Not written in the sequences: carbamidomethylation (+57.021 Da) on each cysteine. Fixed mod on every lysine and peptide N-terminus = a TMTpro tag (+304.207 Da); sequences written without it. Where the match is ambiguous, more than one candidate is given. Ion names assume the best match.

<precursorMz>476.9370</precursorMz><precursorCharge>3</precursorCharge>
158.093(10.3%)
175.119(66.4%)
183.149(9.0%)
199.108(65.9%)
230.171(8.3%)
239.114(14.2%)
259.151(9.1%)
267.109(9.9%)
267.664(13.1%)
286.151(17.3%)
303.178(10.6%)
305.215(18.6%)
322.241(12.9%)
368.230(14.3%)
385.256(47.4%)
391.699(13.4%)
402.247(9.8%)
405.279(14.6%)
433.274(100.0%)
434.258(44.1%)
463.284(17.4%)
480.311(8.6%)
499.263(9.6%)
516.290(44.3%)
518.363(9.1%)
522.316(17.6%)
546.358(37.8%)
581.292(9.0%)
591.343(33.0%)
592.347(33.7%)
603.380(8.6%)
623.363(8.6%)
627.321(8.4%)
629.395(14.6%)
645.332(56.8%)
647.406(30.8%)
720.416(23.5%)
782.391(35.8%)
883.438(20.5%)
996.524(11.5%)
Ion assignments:
y1 +R	175.119
y2 +Q	303.178
y3 +V	402.247
y4 +N	516.290
y5 +E	645.332
y6 +H	782.391
y6^2	391.699
y7 +T	883.438
y8 +L	996.524
b1 +Q	433.274
b2 +L	546.358
b3 +T	647.406
y1-NH3	158.093
y2-NH3	286.151
y4-NH3	499.263
y5-H2O	627.321
b3-H2O	629.395
a1	405.279
a2	518.363
internal-TH	239.114
internal-HE	267.109
cleaved tag	305.215
Putative peptide: QLTHENVQR, near certain
Mods: only the fixed ones; Molecular formula: C54[13C]7H102N18[15N]2O19; Cleavages seen: 8 of 8; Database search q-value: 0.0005; Observed mass: 1427.789 Da; Order taken from the database: none

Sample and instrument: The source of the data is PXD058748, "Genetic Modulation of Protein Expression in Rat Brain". The sample was sourced from Rattus norvegicus. The digest was prepared with trypsin. MS instrument: Orbitrap Fusion | fragmentation: HCD.